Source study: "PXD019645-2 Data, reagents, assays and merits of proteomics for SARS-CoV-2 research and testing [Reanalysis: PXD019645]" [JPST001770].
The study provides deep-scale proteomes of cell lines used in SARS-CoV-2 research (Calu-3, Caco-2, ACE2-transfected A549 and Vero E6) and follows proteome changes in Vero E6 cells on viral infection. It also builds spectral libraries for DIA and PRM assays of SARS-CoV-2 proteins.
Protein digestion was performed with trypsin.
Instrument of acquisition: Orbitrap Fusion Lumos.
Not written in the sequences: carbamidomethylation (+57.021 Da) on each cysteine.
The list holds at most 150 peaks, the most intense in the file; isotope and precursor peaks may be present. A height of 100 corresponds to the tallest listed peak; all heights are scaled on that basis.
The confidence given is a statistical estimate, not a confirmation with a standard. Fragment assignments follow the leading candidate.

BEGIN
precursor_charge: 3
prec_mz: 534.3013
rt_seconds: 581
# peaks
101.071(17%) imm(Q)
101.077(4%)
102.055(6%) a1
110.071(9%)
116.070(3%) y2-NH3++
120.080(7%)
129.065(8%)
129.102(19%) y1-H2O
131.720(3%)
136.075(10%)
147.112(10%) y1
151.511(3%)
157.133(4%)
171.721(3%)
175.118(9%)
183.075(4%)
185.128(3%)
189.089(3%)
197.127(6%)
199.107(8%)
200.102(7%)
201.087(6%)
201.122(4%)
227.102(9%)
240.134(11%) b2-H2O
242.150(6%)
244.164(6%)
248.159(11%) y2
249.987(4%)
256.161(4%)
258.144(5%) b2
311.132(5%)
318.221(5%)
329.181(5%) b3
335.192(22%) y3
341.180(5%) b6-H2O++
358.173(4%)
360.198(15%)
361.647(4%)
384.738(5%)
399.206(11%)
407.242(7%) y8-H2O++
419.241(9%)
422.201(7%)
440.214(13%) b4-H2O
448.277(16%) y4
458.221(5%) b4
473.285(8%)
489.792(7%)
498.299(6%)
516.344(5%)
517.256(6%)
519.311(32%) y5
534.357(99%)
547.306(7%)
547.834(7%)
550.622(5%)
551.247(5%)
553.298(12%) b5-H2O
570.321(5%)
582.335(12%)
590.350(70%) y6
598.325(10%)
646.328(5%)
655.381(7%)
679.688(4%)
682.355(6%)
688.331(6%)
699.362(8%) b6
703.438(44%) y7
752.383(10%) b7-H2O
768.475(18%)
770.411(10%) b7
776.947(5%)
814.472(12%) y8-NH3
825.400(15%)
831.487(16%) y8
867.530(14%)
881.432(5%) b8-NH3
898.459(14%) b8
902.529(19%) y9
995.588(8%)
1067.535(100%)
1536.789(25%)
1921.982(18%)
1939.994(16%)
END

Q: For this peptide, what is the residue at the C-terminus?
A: K, that is, lysine.

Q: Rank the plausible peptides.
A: EKAELQAQLAALSTK
Confidence in the match: firm

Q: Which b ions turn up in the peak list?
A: b2, b3, b4, b6, b7 and b8.

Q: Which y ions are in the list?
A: y1, y2, y3, y4, y5, y6, y7, y8 and y9.

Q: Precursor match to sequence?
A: The expected m/z is 534.3017, making the error -0.7 ppm.

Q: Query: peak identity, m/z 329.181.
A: At m/z 329.181 the ion is b3, which denotes the first 3 residues (EKA), charge 1+.